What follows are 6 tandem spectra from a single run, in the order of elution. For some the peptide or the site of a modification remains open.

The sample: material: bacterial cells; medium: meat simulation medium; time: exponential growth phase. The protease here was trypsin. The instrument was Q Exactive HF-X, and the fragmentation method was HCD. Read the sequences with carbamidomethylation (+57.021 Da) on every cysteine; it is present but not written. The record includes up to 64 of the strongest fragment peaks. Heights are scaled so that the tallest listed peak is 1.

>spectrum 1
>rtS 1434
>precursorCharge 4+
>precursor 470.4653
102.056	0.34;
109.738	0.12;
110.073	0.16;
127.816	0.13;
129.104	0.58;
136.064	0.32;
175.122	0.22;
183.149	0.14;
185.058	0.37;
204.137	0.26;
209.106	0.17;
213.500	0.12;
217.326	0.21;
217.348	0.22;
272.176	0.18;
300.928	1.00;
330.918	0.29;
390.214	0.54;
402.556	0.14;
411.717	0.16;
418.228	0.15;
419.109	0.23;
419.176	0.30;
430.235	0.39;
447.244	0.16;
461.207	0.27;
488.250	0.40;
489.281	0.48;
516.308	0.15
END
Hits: no confident match

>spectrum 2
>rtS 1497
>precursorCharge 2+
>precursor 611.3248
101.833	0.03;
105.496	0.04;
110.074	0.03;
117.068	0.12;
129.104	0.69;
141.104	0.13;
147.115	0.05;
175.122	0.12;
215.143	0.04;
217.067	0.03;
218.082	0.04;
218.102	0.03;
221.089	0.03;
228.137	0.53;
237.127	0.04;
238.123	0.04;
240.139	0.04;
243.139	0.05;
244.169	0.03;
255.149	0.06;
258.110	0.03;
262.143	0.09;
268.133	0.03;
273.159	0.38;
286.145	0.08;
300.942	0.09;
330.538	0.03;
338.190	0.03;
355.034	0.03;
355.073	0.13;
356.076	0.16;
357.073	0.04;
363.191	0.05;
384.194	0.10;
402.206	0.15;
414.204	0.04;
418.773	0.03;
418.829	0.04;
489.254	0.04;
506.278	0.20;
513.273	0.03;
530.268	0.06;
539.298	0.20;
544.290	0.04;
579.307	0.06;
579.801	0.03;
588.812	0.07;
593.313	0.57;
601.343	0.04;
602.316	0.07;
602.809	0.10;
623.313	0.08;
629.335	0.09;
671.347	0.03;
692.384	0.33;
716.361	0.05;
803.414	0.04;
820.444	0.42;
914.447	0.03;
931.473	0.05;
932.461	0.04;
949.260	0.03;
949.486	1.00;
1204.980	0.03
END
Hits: none found

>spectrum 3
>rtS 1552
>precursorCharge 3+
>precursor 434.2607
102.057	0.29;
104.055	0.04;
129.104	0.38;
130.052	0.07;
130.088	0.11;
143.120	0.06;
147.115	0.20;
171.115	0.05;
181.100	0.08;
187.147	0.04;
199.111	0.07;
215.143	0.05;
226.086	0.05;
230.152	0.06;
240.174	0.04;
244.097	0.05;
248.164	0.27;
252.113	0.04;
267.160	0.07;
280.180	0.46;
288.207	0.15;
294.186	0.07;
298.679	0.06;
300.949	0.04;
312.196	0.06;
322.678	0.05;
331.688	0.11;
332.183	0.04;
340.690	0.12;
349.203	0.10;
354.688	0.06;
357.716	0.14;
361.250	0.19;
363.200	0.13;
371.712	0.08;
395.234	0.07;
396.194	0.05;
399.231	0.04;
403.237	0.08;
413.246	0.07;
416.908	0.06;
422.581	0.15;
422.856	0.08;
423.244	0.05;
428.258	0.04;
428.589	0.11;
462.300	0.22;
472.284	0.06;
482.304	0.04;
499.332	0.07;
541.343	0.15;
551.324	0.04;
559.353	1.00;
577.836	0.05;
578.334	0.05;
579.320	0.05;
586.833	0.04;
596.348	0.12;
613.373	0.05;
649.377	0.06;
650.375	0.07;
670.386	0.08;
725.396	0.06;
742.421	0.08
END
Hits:
  KKLENEPTLTK (0.99)
Labelled peaks:
147.115,y1
248.164,y2
361.250,y3
462.300,y4
559.353,y5
280.180,y5(2+)
586.833,y10(2+)
129.104,b2(2+)
499.332,b4
613.373,b5
742.421,b6
371.712,b6(2+)
577.836,b10(2+)
130.088,y1-17
230.152,y2-18
541.343,y5-18
670.386,y6-18
240.174,b2-17
482.304,b4-17
596.348,b5-17
298.679,b5-17(2+)
725.396,b6-17
363.200,b6-17(2+)
428.258,precursor-18(3+)
428.589,precursor-17(3+)
171.115,int(PT-28)
181.100,int(PT-18)
187.147,int(TL-28)
199.111,int(PT)
215.143,int(TL)
226.086,int(EN-18)
244.097,int(EN)
294.186,int(PTL-18)
312.196,int(PTL)
413.246,int(PTLT)
102.057,Imm-E
578.334,b10(2+) isotope

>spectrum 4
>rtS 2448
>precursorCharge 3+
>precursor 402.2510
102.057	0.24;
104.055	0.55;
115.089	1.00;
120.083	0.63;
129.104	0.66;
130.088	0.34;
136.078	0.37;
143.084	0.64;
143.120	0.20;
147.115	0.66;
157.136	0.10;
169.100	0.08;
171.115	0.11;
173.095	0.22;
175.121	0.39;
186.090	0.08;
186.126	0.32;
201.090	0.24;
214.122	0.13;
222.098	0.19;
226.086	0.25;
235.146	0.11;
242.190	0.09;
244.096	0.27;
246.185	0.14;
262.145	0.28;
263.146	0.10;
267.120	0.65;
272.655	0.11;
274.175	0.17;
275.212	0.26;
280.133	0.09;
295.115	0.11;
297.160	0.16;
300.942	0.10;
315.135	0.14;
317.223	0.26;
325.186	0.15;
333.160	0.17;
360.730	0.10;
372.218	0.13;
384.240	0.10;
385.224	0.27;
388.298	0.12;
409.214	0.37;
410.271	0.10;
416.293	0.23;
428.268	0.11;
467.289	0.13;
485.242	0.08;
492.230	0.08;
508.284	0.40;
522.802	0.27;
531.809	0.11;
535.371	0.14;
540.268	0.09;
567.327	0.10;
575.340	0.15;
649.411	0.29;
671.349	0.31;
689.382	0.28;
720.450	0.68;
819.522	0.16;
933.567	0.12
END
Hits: none found

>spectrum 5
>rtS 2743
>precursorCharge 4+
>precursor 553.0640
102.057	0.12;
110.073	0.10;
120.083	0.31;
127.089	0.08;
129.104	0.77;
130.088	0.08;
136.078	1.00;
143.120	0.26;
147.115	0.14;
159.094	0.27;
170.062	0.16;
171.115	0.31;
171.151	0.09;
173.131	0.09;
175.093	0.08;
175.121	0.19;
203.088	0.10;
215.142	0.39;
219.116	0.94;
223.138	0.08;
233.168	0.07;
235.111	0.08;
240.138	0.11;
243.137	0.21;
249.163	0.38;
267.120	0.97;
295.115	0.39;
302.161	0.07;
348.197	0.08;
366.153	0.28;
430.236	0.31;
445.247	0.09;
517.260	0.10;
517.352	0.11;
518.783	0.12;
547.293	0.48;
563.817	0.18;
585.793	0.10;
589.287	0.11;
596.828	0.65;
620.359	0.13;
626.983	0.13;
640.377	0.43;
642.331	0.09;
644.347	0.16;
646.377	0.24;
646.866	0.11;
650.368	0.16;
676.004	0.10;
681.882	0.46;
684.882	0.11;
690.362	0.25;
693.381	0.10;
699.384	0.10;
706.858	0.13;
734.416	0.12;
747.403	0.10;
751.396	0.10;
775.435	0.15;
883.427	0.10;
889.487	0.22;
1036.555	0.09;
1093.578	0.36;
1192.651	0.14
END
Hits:
  LEEEKIVEIGSDVKPLPGEK (0.90)
Labelled peaks:
147.115,y1
430.236,y4
640.377,y6
563.817,y11(2+)
620.359,y12(2+)
684.882,y13(2+)
734.416,y14(2+)
699.384,y19(3+)
243.137,b2
129.104,y1-18
130.088,y1-17
215.142,a2
102.057,Imm-E

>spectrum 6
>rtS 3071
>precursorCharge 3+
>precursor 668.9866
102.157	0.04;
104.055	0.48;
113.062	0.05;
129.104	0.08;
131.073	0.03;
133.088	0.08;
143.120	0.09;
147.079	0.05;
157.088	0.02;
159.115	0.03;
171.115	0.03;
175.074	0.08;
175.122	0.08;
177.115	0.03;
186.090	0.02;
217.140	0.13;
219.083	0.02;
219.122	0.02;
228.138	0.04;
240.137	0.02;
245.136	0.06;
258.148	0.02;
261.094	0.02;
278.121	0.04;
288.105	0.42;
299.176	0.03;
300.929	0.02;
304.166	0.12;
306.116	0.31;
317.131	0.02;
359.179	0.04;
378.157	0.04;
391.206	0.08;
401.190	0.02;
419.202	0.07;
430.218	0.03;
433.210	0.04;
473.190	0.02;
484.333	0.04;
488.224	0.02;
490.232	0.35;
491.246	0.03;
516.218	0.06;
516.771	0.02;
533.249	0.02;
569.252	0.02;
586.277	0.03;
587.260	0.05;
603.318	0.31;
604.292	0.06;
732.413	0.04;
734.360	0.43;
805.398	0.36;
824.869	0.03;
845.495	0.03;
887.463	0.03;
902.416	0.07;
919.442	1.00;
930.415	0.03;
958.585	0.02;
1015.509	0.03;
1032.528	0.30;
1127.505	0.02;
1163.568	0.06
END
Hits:
  GISVTSSVM[+15.9949]QFDFDHYR (0.90)
Labelled peaks:
175.122,y1
1127.505,y8
824.869,y13(2+)
171.115,b2
258.148,b3
240.137,b3-18
143.120,a2
104.055,Imm-M
Probably mixed in: SSMINAMLGEER (2+, m/z 669.32): b2 175.074, y2 304.166, b3 306.116, b4 419.202, y3 433.210, y4 490.232, b5 533.249, y5 603.318, y6 734.360, y7 805.398, y8 919.442, y9 1032.528, y10 1163.568